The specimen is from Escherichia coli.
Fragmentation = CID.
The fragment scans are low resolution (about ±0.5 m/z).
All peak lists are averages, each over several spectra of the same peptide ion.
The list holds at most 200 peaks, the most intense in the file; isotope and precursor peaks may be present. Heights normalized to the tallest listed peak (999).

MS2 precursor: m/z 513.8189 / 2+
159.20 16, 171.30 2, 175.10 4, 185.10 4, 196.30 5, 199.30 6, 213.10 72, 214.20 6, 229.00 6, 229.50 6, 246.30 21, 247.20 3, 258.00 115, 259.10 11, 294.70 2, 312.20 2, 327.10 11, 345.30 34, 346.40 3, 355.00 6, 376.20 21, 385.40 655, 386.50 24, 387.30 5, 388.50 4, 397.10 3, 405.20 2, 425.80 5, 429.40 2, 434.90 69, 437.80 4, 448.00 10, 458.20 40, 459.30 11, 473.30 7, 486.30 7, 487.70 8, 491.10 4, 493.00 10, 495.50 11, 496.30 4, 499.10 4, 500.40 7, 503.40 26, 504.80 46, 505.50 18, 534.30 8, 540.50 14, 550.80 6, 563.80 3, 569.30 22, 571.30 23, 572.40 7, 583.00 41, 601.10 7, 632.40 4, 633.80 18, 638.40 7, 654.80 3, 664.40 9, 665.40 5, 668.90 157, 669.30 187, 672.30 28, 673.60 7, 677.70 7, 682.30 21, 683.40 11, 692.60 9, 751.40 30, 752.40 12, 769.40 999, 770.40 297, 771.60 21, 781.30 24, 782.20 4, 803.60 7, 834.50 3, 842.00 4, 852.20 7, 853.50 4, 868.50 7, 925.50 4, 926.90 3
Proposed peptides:
* TGVPTLLVAR - almost certain, 99%
Mods: none | Chemical formula: C46H83N13O13 | Calculated mass: 1025.6233 Da | Explained intensity: 74% | Protein: Isocitrate lyase (aceA, P0A9G6)
Peaks accounted for: 246.30 is y2, 258.00 is b3, 345.30 is y3, 376.20 is y7-H2O^2, 385.40 is y7^2, 434.90 is y8^2, 458.20 is y4, 459.30 is y4+i, 504.80 is parent-H2O^2, 569.30 is b6, 571.30 is y5, 572.40 is y5+i, 672.30 is y6, 682.30 is b7, 683.40 is b7+i, 751.40 is y7-H2O, 752.40 is y7-H2O+i, 769.40 is y7, 770.40 is y7+i, 781.30 is b8, 782.20 is b8+i